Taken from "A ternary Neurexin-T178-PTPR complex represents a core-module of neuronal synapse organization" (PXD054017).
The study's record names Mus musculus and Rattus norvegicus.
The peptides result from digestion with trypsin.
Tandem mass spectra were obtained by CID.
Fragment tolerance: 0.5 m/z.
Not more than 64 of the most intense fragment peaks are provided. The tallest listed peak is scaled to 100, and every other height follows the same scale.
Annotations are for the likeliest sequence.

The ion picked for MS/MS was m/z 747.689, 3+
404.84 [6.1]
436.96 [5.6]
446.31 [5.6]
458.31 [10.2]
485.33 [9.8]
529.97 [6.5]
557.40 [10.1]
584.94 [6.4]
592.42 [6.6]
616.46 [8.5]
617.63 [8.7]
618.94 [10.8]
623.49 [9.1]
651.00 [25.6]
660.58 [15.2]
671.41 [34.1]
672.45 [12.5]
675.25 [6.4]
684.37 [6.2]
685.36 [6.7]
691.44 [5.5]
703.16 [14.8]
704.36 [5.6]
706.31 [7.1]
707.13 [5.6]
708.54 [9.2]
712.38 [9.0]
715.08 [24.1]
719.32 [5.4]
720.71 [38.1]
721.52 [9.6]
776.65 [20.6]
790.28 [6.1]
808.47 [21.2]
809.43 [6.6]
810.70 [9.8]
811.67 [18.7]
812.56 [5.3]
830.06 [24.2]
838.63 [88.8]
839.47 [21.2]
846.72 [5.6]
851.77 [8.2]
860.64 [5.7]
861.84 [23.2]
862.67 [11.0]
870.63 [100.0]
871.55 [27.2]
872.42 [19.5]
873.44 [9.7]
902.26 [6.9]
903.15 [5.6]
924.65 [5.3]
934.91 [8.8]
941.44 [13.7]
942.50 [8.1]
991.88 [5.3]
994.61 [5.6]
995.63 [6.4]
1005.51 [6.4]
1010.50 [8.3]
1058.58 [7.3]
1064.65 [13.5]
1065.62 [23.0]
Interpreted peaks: y8 1058.58 | y10++ 651.00 | y11++ 708.54 | y14++ 870.63 | y15++ 934.91 | b7 712.38 | b9 941.44 | b11++ 592.42 | b12++ 685.36 | b15++ 860.64 | b8-H2O 808.47 | b9 isotope 942.50
Proposed peptides:
1. GSS[Formyl]NKPLNDNQWHNVM[Oxidation]ISR (confidence 0.25)
2. [Formyl]-GSSNKPLNDNQWHNVM[Oxidation]ISR (confidence 0.25)
3. GS[Formyl]SNKPLNDNQWHNVM[Oxidation]ISR (confidence 0.25)
4. GSSNK[Formyl]PLNDNQWHNVM[Oxidation]ISR (confidence 0.05)
Neutral mass: 2240.045 Da